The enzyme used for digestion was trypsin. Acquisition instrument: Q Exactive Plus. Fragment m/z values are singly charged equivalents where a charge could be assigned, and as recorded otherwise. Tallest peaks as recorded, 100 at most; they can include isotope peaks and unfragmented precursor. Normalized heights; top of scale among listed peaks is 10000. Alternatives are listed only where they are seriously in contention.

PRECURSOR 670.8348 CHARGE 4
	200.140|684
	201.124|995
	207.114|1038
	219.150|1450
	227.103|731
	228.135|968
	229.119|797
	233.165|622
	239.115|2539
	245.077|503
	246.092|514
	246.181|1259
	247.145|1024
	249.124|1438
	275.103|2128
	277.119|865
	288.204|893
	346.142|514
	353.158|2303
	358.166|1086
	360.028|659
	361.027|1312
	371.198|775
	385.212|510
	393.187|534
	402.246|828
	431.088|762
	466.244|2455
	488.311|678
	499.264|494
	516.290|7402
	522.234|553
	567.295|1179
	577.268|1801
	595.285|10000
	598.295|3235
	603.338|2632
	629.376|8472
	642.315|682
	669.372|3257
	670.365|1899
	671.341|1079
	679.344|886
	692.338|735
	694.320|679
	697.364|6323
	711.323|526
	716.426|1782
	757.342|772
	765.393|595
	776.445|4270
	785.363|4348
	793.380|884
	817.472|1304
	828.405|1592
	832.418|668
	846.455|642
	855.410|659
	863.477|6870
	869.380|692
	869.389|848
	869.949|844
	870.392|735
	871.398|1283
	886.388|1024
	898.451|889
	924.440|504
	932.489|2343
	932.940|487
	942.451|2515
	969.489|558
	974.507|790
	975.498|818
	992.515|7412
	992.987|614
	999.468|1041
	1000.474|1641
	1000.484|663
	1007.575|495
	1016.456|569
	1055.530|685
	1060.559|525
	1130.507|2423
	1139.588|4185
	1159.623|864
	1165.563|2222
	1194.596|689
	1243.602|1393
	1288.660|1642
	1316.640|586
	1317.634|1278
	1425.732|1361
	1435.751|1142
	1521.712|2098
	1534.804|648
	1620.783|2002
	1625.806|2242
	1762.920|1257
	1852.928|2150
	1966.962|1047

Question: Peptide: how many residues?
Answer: Its length is 23 residues.

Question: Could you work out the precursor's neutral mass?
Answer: The expression (m/z − 1.00728) × 4 evaluates to 2679.310 Da.

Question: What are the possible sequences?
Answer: TNREPVMNLAEHEVQDTLDELVK, almost certain, 99%

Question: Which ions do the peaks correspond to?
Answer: y2 at 246.181, y4 at 488.311, b5 at 598.295, y5 at 603.338, a6 at 669.372, b6-H2O at 679.344, b6 at 697.364, y6 at 716.426, y7 at 817.472, b7 at 828.405, y15^2 at 869.949, b8-H2O at 924.440, y8 at 932.489, b8 at 942.451, b9 at 1055.530, y9 at 1060.559, y10 at 1159.623, y11 at 1288.660, y12 at 1425.732, b13 at 1521.712, b14 at 1620.783, y14 at 1625.806, y16 at 1852.928, y17-NH3 at 1966.962

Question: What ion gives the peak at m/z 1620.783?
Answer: Ion b14 is the peak at m/z 1620.783: the first 14 residues (TNREPVMNLAEHEV), charge 1+.

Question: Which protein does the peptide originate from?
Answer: YceH family protein (HWQ14_18965, A0A7H8UIC3), residues 42 to 64.